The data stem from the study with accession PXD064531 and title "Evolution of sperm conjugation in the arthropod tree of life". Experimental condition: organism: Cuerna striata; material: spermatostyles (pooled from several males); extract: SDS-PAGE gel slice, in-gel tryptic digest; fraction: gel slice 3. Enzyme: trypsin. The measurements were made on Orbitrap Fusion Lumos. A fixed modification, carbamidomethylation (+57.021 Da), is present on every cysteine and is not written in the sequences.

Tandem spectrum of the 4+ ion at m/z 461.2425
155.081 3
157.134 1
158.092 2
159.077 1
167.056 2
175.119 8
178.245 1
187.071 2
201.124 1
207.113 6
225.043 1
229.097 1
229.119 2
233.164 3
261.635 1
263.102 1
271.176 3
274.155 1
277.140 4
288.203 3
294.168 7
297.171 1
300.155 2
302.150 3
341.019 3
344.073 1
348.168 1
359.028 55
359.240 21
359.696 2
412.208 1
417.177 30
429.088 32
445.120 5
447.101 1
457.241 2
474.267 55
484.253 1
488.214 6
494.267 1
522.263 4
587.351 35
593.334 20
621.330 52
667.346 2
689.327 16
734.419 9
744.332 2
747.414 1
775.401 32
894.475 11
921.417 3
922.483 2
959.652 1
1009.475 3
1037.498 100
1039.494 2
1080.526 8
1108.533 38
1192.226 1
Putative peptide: HRPMVPGFDAFIDALR
ID confidence: 99%
Chemical formula: C84H128N24O21S
Precursor error: +0.1 ppm
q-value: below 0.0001
From protein: Ciliary microtubule inner protein 2A-C-like domain-containing protein (g.27470, A0A1B6GGD5)
Location: 274-289
Neutral mass: 1840.941 Da
Residues whose order the peaks leave open: H1-R2, P3-M4
Marked peaks:
155.081 3 [internal-PG]
157.134 1 [unassigned]
158.092 2 [y1-NH3+]
159.077 1 [internal-DA-CO]
167.056 2 [unassigned]
175.119 8 [y1+]
178.245 1 [unassigned]
187.071 2 [internal-DA]
201.124 1 [internal-ID-CO]
207.113 6 [unassigned]
225.043 1 [unassigned]
229.097 1 [unassigned]
229.119 2 [internal-ID]
233.164 3 [unassigned]
261.635 1 [b4++]
263.102 1 [internal-FD]
271.176 3 [y2-NH3+]
274.155 1 [unassigned]
277.140 4 [b2-NH3+]
288.203 3 [y2+]
294.168 7 [b2+]
297.171 1 [unassigned]
300.155 2 [internal-IDA]
302.150 3 [internal-PGF]
341.019 3 [unassigned]
344.073 1 [unassigned]
348.168 1 [unassigned]
359.028 55 [unassigned]
359.240 21 [y3+]
359.696 2 [b6++]
412.208 1 [unassigned]
417.177 30 [internal-PGFD]
429.088 32 [unassigned]
445.120 5 [unassigned]
447.101 1 [unassigned]
457.241 2 [y4-NH3+]
474.267 55 [y4+]
484.253 1 [unassigned]
488.214 6 [internal-PGFDA]
494.267 1 [a4+]
522.263 4 [b4+]
587.351 35 [y5+]
593.334 20 [a5+]
621.330 52 [b5+]
667.346 2 [unassigned]
689.327 16 [unassigned]
734.419 9 [y6+]
744.332 2 [unassigned]
747.414 1 [a7+]
775.401 32 [b7+]
894.475 11 [a8+]
921.417 3 [unassigned]
922.483 2 [b8+]
959.652 1 [unassigned]
1009.475 3 [unassigned]
1037.498 100 [b9+]
1039.494 2 [unassigned]
1080.526 8 [unassigned]
1108.533 38 [b10+]
1192.226 1 [unassigned]